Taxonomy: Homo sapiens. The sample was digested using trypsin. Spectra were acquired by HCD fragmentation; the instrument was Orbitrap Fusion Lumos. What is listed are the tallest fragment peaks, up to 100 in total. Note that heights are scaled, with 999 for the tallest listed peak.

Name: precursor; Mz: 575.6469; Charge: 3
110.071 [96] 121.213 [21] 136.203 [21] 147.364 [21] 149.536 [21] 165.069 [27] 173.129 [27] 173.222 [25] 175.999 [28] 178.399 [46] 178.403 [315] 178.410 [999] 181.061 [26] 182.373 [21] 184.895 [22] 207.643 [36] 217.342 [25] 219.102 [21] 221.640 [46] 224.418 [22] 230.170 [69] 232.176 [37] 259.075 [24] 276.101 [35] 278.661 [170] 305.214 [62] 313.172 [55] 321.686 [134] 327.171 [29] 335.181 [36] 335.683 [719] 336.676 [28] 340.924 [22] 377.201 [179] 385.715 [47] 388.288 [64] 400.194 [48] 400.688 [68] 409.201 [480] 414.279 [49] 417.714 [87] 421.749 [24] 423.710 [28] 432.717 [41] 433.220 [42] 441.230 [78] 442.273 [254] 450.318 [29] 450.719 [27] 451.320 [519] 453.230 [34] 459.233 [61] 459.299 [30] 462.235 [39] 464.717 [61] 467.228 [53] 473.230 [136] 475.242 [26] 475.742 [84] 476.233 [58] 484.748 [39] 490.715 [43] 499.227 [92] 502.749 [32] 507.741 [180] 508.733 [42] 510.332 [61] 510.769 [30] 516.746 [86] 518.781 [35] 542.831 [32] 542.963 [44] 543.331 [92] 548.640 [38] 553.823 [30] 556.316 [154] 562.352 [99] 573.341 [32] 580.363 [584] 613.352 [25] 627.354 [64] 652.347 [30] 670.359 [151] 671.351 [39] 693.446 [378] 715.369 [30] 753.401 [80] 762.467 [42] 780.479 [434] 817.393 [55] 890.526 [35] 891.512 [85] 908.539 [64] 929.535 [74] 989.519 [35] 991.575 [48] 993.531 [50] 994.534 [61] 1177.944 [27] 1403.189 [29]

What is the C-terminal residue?
Lysine (K)

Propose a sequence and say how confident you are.
[TMTpro]-HNNM[Oxidation]QSLEK[TMTpro]
How sure: very strong
Alternative assignments: -

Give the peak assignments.
imm. H = 110.071, b1++ = 221.640, internal M[Oxidation]Q = 276.101, b2++ = 278.661, whole tag = 305.214, b3-NH3++ = 327.171, b3++ = 335.683, b4-H2O++ = 400.194, b4-NH3++ = 400.688, b4++ = 409.201, a1 = 414.279, b1 = 442.273, y1 = 451.320, b5-NH3++ = 464.717, b5++ = 473.230, b6-H2O++ = 507.741, b6++ = 516.746, b2 = 556.316, y2-H2O = 562.352, y2 = 580.363, b3-H2O = 652.347, b3 = 670.359, y3 = 693.446, b4-CH4SO = 753.401, y4-H2O = 762.467, y4 = 780.479, b4 = 817.393, y5-H2O = 890.526, y5-NH3 = 891.512, y5 = 908.539, y6-CH4SO = 991.575

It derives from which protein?
Serine palmitoyltransferase 2 (SPTLC2, O15270), residues 282 to 290.